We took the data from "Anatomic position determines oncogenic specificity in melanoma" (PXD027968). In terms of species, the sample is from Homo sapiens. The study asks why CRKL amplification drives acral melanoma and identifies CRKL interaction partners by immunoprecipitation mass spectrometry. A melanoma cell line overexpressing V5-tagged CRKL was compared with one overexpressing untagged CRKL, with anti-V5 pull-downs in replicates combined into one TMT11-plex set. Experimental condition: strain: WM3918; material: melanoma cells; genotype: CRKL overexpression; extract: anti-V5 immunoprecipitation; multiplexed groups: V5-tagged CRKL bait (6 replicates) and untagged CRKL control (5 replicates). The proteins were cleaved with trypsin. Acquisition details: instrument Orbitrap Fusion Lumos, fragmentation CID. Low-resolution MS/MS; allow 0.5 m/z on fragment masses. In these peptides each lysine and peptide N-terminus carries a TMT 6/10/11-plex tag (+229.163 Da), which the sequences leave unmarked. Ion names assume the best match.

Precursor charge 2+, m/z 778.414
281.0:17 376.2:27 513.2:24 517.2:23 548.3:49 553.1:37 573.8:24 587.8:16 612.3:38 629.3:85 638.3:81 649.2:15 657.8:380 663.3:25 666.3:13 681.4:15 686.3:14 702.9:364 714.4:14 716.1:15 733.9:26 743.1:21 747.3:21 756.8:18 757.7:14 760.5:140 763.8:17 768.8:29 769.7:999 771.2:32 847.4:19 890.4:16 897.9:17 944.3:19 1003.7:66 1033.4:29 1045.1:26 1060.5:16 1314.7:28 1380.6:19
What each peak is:
y2+ +FD	281.0
y6+	553.1
b3+ +VIA	513.2
b4+ +V	612.3
b6+ +YD	890.4
b7+ +L	1003.7
b8+ +G	1060.5
a5+	747.3
p-H2O++	769.7
Top candidate: VIAVYDLGGGTFD, probability 80%; else none of these, probability 20%
Measured neutral mass: 1554.813 Da